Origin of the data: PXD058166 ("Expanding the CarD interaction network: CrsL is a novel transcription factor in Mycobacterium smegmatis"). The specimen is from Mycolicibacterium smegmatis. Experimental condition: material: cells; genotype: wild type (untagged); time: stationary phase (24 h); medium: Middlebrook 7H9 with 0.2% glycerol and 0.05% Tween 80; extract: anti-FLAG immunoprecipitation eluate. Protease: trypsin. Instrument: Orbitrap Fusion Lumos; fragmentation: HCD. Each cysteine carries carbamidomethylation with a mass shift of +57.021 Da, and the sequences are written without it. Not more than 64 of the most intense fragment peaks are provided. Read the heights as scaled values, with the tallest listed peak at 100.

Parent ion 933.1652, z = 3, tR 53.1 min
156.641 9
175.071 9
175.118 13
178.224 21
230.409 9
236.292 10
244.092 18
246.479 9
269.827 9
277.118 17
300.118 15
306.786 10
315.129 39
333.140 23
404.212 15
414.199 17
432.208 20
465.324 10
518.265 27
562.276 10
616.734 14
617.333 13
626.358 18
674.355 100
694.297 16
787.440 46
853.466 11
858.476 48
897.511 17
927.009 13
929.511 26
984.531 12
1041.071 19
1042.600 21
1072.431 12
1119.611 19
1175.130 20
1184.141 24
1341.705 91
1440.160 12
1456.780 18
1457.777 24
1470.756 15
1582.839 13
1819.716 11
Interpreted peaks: 175.071 b2, 175.118 y1, 244.092 b3-H2O, 300.118 internal-PSD, 315.129 b4-H2O, 333.140 b4, 404.212 a5, 414.199 b5-H2O, 432.208 b5, 518.265 y4, 617.333 y5, 674.355 y6, 787.440 y7, 858.476 y8, 927.009 y18++, 929.511 y9, 1042.600 y10, 1119.611 y22++, 1175.130 y23-NH3++, 1341.705 y13, 1456.780 b15, 1457.777 b15 M+1, 1582.839 y15
Putative IDs:
  SSSAVQSALNAAKLQPSDLAALGVTNQR, probability 0.99
Modifications: none
Chemical formula: C117H201N37O42
Precursor mass error: +0.3 ppm
Intensity explained: 69%
Backbone bonds with an ion: 15 of 27
From protein: Glycerol kinase (glpK, I7FVN6)
Position in protein: 55-82
Protein's organism: Mycolicibacterium smegmatis